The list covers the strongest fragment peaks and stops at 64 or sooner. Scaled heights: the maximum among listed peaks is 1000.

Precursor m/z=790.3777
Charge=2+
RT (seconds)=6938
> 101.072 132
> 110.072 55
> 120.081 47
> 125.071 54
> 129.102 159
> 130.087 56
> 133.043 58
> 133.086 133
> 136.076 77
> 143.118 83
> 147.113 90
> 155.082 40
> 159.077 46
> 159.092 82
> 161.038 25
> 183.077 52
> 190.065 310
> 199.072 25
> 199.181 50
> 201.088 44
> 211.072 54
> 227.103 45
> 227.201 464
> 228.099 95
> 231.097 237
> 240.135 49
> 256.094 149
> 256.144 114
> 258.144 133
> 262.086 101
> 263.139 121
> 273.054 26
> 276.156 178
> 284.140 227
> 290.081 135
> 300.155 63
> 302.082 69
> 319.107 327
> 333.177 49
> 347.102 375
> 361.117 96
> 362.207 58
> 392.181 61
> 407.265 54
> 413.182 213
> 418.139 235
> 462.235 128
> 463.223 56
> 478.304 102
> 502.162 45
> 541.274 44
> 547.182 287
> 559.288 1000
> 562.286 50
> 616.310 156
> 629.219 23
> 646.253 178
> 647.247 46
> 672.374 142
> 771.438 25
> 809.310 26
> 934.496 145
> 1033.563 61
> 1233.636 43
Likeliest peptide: [+57.0215]-C[+57.0215]EAEVYVIPWEK (60%); else C[+57.0215]E[+57.0215]AEVYVIPWEK (25%); else none of these (15%)
Positional isomers that this scan does not fully resolve.
Precursor neutral mass: 1578.741 Da
Peaks accounted for for the first candidate:
- y1, 147.113
- y2, 276.156
- y3, 462.235
- y4, 559.288
- y5, 672.374
- y6, 771.438
- y7, 934.496
- y8, 1033.563
- y10, 1233.636
- b2, 347.102
- b3, 418.139
- b4, 547.182
- b5, 646.253
- b6, 809.310
- y1-H2O, 129.102
- y1-NH3, 130.087
- y2-H2O, 258.144
- y4-H2O, 541.274
- a1, 190.065
- a2, 319.107
- internal EA-H2O, 183.077
- internal EA, 201.088
- internal PW-CO, 256.144
- internal VY, 263.139
- internal PW, 284.140
- internal AEV, 300.155
- internal VYV, 362.207
- internal EVY, 392.181
- internal PWE, 413.182
- Imm-C(cam), 133.043
- Imm-Y, 136.076
- Imm-W, 159.092

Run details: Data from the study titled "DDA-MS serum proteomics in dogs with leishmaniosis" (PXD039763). The origin of the sample is Canis lupus familiaris. Recorded for this sample: material: serum; extract: SCX elution 100 mM NH4HCO3. Proteins were proteolysed with trypsin. MS/MS acquired on Q Exactive.